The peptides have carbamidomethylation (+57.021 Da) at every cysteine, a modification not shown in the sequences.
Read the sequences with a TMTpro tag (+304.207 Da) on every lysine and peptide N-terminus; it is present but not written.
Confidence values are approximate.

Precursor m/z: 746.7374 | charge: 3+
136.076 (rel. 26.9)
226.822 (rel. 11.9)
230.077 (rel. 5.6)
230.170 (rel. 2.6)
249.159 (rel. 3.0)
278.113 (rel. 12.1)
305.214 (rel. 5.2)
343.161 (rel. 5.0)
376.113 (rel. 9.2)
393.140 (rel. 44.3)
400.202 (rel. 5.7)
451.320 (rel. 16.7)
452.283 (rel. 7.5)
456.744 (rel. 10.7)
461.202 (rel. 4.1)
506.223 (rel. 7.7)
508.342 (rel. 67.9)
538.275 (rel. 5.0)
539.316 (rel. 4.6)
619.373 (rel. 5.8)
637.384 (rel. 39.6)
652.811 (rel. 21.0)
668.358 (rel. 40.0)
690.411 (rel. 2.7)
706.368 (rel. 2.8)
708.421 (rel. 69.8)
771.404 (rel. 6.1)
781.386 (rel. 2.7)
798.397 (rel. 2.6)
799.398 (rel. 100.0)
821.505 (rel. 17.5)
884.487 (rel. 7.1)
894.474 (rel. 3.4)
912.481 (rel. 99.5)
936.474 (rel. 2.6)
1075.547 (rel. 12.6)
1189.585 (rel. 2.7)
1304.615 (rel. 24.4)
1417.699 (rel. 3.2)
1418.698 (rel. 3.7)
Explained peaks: 451.320 is y1; 508.342 is y2; 637.384 is y3; 708.421 is y4; 821.505 is y5; 452.283 is b1; 539.316 is b2; 668.358 is b3; 799.398 is b4; 912.481 is b5; 1075.547 is b6; 1189.585 is b7; 1304.615 is b8; 1417.699 is b9; 619.373 is y3-H2O; 690.411 is y4-H2O; 781.386 is b4-H2O; 894.474 is b5-H2O; 771.404 is a4; 884.487 is a5; 230.077 is internal ND; 278.113 is internal YN; 343.161 is internal NDL; 393.140 is internal YND; 506.223 is internal IYND; 136.076 is imm(Y); 305.214 is cleaved tag; 1418.698 is b9 isotope
Possible identities:
1. FSEMIYNDLIAEGK 99%
Protein: Outer membrane protein assembly factor BamA (Bd1493, Q6MMX9) | Position in protein: 686-699 | Protein's organism: Bdellovibrio bacteriovorus | Observed mass: 2237.190 Da | Residues the ladder does not order: none

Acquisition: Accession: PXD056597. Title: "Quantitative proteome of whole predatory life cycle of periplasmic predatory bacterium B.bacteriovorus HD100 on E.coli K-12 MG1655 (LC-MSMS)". Sample origin: Bdellovibrio bacteriovorus HD100. The sample: strain: HD100 and K-12 MG1655; material: cell pellet; genotype: wild type; medium: Ca/HEPES buffer. The enzyme used for digestion was trypsin. Tandem mass spectra were obtained on Orbitrap Fusion Lumos.